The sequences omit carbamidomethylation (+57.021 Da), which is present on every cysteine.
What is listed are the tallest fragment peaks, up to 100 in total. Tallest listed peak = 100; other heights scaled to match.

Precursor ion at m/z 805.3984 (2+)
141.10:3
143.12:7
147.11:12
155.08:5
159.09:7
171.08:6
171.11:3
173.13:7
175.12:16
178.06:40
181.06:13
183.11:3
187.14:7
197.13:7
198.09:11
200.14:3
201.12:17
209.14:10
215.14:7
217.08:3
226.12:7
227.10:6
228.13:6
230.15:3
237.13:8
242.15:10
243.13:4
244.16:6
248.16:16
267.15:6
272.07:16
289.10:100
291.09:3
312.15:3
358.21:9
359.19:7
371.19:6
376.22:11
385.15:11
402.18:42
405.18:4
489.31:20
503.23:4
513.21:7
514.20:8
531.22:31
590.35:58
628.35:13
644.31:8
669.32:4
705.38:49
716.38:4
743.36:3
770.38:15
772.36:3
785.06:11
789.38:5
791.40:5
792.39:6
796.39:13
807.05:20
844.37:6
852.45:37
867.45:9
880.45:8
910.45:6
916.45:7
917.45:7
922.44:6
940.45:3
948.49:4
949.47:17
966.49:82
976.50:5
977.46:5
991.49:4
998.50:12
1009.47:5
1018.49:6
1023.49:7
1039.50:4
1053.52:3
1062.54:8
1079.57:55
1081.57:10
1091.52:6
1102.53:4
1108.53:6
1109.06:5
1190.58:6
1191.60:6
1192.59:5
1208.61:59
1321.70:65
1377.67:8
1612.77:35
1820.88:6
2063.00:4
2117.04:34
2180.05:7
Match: CQLEINFN[Deamidated]TLQTK 99%
Modified residues: deamidation on N8; Formula: C69H112N18O24S; Calculated mass: 1608.7818 Da; Matched intensity: 60%; Bonds covered: 11 of 12; Measured neutral mass: 1608.782 Da; Order not shown by the fragments: C1-Q2
Identified fragments: 147.11 y1; 248.16 y2; 376.22 y3; 489.31 y4; 590.35 y5; 705.38 y6; 852.45 y7; 966.49 y8; 1079.57 y9; 1208.61 y10; 1321.70 y11; 289.10 b2; 402.18 b3; 531.22 b4; 644.31 b5; 230.15 y2-H2O; 358.21 y3-H2O; 359.19 y3-NH3; 949.47 y8-NH3; 716.38 y12-H2O++; 272.07 b2-NH3; 385.15 b3-NH3; 513.21 b4-H2O; 514.20 b4-NH3; 503.23 a4; 796.39 parent-H2O++; 187.14 internal TL-CO; 197.13 internal TL-H2O; 200.14 internal IN-CO; 215.14 internal TL; 217.08 internal N[Deamidated]T; 228.13 internal IN; 242.15 internal QL; 243.13 internal LE; 371.19 internal QLE

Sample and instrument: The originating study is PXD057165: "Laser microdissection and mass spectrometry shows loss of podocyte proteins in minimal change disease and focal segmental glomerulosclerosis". The sample analysed here came from Homo sapiens. Enzyme: trypsin. The instrument was Q Exactive.